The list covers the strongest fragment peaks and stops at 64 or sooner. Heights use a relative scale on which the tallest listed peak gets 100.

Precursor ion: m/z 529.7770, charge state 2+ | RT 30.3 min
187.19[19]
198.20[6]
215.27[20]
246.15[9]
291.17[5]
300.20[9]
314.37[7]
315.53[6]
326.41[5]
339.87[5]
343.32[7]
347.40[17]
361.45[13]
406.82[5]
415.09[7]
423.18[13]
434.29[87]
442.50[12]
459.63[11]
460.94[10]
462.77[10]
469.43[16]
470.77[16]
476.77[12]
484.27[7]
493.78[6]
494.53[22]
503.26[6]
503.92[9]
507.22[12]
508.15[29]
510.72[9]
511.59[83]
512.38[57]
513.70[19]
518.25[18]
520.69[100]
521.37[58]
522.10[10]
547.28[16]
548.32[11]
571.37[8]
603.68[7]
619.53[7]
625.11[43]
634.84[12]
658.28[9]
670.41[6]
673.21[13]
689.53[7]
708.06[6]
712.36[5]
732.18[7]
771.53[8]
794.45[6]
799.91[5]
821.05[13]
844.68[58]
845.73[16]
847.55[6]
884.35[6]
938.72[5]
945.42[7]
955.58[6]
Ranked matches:
- (pyro)-QVETAISTAR (confidence 0.95)
PTMs: cyclisation to pyroglutamate on the N-terminus
Chemical formula: C44H75N13O17
Precursor mass error: -0.9 ppm
Matched intensity: 29%
Precursor neutral mass: 1057.539 Da
Residues whose order the peaks leave open: Q1-A5
Assigned peaks:
precursor-H2O^2+ 520.69
y4 434.29
b6 625.11
y3 347.40
y5 547.28
b4-H2O 423.18
y2 246.15
a5 484.27
b9 884.35
b7 712.36

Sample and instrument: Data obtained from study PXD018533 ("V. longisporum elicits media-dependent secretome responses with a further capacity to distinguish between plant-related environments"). Sample organism: Verticillium longisporum. Sample conditions: strain: Vl43; material: culture supernatant (exoproteome); medium: simulated xylem medium; time: 4 days in test medium after 4 days pre-culture. Proteins were subjected to digestion with trypsin. Mass spectrometer LTQ Orbitrap Velos, fragmentation CID. Fragment tolerance: 0.5 m/z.